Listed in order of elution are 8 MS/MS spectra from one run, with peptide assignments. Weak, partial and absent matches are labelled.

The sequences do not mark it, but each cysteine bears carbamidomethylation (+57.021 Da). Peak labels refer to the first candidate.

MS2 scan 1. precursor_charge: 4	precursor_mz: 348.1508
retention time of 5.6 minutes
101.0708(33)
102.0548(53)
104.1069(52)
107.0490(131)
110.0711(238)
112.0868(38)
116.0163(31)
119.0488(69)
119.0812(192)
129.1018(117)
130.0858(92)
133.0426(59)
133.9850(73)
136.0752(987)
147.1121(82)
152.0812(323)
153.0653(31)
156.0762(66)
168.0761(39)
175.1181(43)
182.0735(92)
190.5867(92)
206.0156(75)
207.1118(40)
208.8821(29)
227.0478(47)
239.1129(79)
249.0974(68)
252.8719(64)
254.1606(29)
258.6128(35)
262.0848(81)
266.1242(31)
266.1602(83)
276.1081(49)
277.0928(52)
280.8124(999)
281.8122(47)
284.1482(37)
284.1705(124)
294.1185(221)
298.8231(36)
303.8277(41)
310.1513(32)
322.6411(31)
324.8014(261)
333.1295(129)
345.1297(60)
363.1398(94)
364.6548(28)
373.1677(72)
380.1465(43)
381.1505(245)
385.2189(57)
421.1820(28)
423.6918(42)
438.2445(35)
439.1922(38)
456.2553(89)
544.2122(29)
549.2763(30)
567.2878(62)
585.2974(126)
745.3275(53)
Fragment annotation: 136.0752 Imm-Y; 152.0812 a1; 381.1505 b3; 110.0711 Imm-H; 294.1185 b2; 585.2974 y5; 284.1705 y2; 129.1018 y1-H2O; 363.1398 b3-H2O; 182.0735 b3-H2O 2+; 130.0858 y1-NH3; 456.2553 y4; 266.1602 y2-H2O; 147.1121 y1; 262.0848 int(TC); 239.1129 int(TH); 373.1677 y6 2+; 567.2878 y5-H2O; 133.0426 Imm-C(cam); 385.2189 y3; 745.3275 y6; 102.0548 Imm-E; 277.0928 b2-NH3; 276.1081 b2-H2O; 423.6918 y7 2+; 439.1922 int(EATH); 284.1482 y5-H2O 2+; 438.2445 y4-H2O; 310.1513 int(ATH); 266.1242 a2; 544.2122 b4; 364.6548 y6-NH3 2+
Best candidate: [Acetyl]-HNSYTCEATHK
Conf.: moderate
Lower-ranked matches: none

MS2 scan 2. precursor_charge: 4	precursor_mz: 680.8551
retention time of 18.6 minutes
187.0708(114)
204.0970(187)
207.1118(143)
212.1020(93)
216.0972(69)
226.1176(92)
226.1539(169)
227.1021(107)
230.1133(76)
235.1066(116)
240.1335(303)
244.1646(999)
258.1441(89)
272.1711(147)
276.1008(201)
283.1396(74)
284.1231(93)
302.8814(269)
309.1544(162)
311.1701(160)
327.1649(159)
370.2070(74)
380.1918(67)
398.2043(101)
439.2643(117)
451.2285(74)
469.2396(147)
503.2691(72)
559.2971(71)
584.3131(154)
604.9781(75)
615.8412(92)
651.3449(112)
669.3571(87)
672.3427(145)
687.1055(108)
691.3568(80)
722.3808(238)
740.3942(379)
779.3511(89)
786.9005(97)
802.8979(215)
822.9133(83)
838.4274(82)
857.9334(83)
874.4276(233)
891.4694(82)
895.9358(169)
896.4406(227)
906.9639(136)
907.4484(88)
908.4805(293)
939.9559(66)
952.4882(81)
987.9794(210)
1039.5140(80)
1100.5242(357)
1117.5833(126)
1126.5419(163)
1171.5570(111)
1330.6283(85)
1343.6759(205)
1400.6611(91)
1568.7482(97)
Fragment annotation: 244.1646 y2; 740.3942 b8; 240.1335 int(PAA); 908.4805 b10; 722.3808 b8-H2O; 1343.6759 y12; 226.1539 y2-H2O; 311.1701 int(PAAA); 327.1649 int(PAAS); 469.2396 int(PAASAA); 672.3427 y12 2+; 906.9639 b20 2+; 1117.5833 y10; 651.3449 b7-H2O; 398.2043 int(PAASA); 786.9005 y15 2+; 284.1231 b3-H2O; 212.1020 int(AAS-H2O); 779.3511 y7; 907.4484 y8; 669.3571 b7; 857.9334 y17 2+; 230.1133 int(AAS); 503.2691 b11 2+; 559.2971 y10 2+
Best candidate: ETAKPAAAPAPAASAAPEPLKDSAFDPK isolated at M+1
Conf.: high
Lower-ranked matches: none
Source protein: Myosin, light polypeptide 4 (Myl4, D6RFU4); Residues: 11-38

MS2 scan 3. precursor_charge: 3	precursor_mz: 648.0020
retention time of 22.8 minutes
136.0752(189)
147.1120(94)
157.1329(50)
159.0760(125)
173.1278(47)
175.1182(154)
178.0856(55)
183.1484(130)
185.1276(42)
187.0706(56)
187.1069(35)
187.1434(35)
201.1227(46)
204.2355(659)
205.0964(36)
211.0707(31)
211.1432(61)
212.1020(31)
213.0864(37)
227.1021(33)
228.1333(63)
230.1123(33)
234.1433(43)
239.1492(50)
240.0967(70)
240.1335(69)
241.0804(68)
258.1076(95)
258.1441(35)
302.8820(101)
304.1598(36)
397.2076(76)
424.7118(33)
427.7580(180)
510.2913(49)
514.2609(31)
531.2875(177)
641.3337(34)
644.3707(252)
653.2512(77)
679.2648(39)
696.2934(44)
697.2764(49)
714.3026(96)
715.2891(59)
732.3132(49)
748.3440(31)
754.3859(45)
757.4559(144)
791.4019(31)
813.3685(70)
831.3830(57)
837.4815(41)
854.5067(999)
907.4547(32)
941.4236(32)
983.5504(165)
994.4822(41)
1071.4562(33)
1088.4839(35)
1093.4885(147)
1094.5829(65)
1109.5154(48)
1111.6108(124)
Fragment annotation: 854.5067 y7; 644.3707 y5; 427.7580 y7 2+; 531.2875 y4; 983.5504 y8; 175.1182 y1; 757.4559 y6; 183.1484 int(PL-CO); 1111.6108 y9; 714.3026 b7-H2O; 258.1076 int(QE); 240.0967 int(QE-H2O); 813.3685 b8-H2O; 240.1335 b2-NH3; 1094.5829 y9-NH3; 228.1333 int(VQ); 211.1432 int(PL); 715.2891 b7-NH3; 831.3830 b8; 178.0856 b3-NH3 2+; 239.1492 b2-H2O; 732.3132 b7; 837.4815 y7-NH3; 304.1598 y2; 1088.4839 b10; 187.1069 int(SV); 227.1021 int(EP); 230.1123 int(QE-CO); 1071.4562 b10-NH3; 941.4236 b9-H2O; 514.2609 y4-NH3
Best candidate: QKN[Deamidated]GDTSVQEPLLNLER
Conf.: moderate
Lower-ranked matches: Q[Deamidated]KNGDTSVQEPLLNLER (very low)
The peaks do not settle the modification site.
Source protein: Small ribosomal subunit protein mS34 (Mrps34, Q9JIK9); Residues: 179-195

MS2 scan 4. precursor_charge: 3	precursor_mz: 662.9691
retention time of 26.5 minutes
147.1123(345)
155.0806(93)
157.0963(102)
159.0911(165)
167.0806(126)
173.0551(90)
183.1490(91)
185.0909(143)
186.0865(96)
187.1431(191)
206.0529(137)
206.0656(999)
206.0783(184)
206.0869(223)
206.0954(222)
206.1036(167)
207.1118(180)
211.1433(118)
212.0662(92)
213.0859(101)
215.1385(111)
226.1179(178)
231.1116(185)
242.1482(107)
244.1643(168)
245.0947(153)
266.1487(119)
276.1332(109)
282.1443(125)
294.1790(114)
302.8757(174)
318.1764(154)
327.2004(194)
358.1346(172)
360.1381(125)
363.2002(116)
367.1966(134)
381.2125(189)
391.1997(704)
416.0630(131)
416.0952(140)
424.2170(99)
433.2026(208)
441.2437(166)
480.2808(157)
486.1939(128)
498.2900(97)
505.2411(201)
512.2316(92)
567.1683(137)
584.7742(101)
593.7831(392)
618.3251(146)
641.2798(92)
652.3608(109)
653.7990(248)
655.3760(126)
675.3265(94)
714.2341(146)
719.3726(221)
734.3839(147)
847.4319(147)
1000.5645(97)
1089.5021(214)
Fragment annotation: 391.1997 y3; 147.1123 y1; 719.3726 y6; 505.2411 y4; 327.2004 y3-CH4SO; 358.1346 b4; 441.2437 y4-CH4SO; 847.4319 y7; 618.3251 y5; 486.1939 b5; 655.3760 y6-CH4SO; 360.1381 int(TEE); 424.2170 y7 2+; 212.0662 b3-H2O; 173.0551 b2
Best candidate: DGGQQFTEEFQTLNPM[Oxidation]K isolated at M+1
Conf.: high
Lower-ranked matches: DGGQQFTEEFQTLNP[Oxidation]MK isolated at M+1 (very low)
The peaks do not settle the modification site.
Source protein: Maleylacetoacetate isomerase (Gstz1, Q9WVL0); Residues: 41-57

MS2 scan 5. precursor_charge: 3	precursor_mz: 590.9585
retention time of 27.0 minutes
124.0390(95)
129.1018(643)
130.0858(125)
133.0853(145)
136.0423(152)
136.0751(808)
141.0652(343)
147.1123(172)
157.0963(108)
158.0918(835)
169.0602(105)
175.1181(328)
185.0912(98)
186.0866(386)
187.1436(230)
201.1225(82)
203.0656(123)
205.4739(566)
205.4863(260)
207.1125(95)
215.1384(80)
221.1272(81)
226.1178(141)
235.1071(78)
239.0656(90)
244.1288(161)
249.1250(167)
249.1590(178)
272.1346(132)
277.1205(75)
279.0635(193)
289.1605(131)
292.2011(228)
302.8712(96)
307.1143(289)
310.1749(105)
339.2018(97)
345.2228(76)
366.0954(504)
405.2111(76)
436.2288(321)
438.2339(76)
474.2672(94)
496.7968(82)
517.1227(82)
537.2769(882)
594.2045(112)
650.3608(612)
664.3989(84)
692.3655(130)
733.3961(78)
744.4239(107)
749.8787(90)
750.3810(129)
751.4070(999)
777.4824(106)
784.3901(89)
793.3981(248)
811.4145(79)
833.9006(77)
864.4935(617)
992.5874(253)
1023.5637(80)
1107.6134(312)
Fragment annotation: 751.4070 y6; 537.2769 y4; 158.0918 a2; 864.4935 y7; 650.3608 y5; 366.0954 int(SDM[Dioxidation]); 186.0866 b2; 175.1181 y1; 436.2288 y3; 1107.6134 y9; 992.5874 y8; 793.3981 y13 2+; 187.1436 int(LT-CO); 279.0635 int(DM[Dioxidation]); 249.1250 int(TF); 244.1288 int(DK); 272.1346 y2-NH3; 289.1605 y2; 692.3655 y11 2+; 750.3810 y12 2+ iso1; 203.0656 int(SD); 169.0602 b2-NH3; 749.8787 y12 2+; 784.3901 y13-H2O 2+; 496.7968 y8 2+; 221.1272 int(TF-CO); 215.1384 int(LT); 733.3961 y6-H2O; 277.1205 int(M[Dioxidation]I)
Best candidate: NASDM[Dioxidation]IDKLTLTFNR
Conf.: high
Lower-ranked matches: none
Source protein: ATP synthase F(1) complex subunit gamma, mitochondrial (Atp5f1c, Q91VR2); Residues: 263-277

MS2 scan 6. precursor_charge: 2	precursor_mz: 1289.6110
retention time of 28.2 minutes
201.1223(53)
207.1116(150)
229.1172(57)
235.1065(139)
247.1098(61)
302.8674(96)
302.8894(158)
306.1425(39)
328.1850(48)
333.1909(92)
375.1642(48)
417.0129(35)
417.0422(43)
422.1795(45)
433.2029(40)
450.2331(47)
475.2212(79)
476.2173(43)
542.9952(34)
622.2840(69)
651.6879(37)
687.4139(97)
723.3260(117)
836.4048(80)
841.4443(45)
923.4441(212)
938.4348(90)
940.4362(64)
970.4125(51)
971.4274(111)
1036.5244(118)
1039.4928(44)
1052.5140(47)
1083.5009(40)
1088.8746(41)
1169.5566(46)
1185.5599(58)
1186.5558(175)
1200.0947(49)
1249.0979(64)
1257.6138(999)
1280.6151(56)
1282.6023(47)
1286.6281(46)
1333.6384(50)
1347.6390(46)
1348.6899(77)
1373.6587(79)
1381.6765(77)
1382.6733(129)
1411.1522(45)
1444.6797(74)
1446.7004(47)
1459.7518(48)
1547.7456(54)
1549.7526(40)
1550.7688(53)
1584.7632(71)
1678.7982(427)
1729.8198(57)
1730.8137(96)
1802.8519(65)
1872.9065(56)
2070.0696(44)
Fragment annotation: 1186.5558 y11; 1382.6733 y13; 1730.8137 y16; 475.2212 b4; 1373.6587 b13-NH3; 229.1172 b2; 1872.9065 y18; 201.1223 a2; 328.1850 b3; 422.1795 y3
Best candidate: DIVM[Oxidation]TQAAFSNPVTLGTSASFSCR isolated at M+2
Conf.: high
Lower-ranked matches: none
Source protein: Ig kappa chain V-II region 2S1.3 (P01629); Residues: 1-24

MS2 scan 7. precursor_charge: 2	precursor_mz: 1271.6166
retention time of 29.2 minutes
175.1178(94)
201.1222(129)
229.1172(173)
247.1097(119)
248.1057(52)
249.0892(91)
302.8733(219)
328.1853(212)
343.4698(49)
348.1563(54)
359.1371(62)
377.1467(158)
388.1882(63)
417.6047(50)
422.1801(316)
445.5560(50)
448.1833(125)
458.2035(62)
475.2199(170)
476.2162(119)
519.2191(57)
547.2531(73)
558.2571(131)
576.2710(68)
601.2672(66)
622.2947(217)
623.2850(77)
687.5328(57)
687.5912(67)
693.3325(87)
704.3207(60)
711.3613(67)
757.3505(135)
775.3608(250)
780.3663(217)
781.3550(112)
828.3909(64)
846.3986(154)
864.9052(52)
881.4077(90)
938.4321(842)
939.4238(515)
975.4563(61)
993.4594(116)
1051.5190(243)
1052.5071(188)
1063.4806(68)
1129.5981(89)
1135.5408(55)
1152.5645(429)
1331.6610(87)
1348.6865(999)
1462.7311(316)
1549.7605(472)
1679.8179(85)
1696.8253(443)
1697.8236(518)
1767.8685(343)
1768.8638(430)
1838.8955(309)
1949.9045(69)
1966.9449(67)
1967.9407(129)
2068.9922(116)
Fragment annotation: 1348.6865 y13; 938.4321 y9; 1697.8236 y16 iso1; 1549.7605 y15; 1696.8253 y16; 1768.8638 y17 iso1; 1152.5645 y11; 1767.8685 y17; 1462.7311 y14; 422.1801 y3; 1838.8955 y18; 775.3608 b7; 1051.5190 y10; 622.2947 y5; 780.3663 y7; 328.1853 b3; 229.1172 b2; 475.2199 b4; 377.1467 int(M[Oxidation]TQ); 846.3986 b8; 757.3505 b7-H2O; 558.2571 b5-H2O; 201.1222 a2; 1967.9407 y19 iso1; 448.1833 int(M[Oxidation]TQA); 247.1097 int(VM[Oxidation]); 476.2162 int(VM[Oxidation]TQ); 993.4594 b9; 175.1178 y1; 249.0892 int(M[Oxidation]T); 881.4077 y8; 693.3325 y6; 1331.6610 y13-NH3; 1679.8179 y16-NH3; 1063.4806 b10-NH3; 576.2710 b5; 711.3613 b7-CH4SO; 1966.9449 y19; 828.3909 b8-H2O; 359.1371 int(M[Oxidation]TQ-H2O); 975.4563 b9-H2O; 704.3207 b6; 1135.5408 y11-NH3; 348.1563 int(VM[Oxidation]T)
Best candidate: DIVM[Oxidation]TQAAFSNPVTLGTSASISCR
Conf.: moderate
Lower-ranked matches: none

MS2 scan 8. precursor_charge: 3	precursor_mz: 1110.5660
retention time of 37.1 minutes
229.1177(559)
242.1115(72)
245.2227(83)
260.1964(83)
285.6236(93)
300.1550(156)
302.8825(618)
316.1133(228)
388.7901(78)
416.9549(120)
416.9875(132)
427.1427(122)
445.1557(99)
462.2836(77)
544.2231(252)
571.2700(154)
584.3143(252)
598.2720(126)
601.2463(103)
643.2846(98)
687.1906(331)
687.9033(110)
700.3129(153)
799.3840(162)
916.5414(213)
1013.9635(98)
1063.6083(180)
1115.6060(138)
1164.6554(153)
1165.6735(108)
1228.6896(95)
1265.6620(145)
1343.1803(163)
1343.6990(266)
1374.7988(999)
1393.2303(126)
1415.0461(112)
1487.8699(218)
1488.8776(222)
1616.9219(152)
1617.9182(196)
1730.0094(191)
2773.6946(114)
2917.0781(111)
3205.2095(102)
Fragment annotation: 1374.7988 y13; 229.1177 b2; 544.2231 b5; 316.1133 int(AED); 916.5414 y9; 1063.6083 y10; 300.1550 b3; 1164.6554 y11; 1393.2303 y25 2+; 687.9033 y13 2+; 445.1557 int(EAED); 260.1964 y2
Best candidate: VEAEDLGVYYCFQGSHVPLTFGAGTKLELK isolated at M+1
Conf.: high
Lower-ranked matches: none

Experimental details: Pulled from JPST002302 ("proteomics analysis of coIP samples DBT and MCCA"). The sample was prepared from Mus musculus. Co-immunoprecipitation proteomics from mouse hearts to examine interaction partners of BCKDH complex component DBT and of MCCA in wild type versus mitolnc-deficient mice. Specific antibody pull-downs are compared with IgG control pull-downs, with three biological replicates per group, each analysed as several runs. Recorded for this sample: genotype: wild type; treatment: anti-MCCA antibody pull-down. The digestion used trypsin. Recorded with HCD fragmentation (instrument: Q Exactive).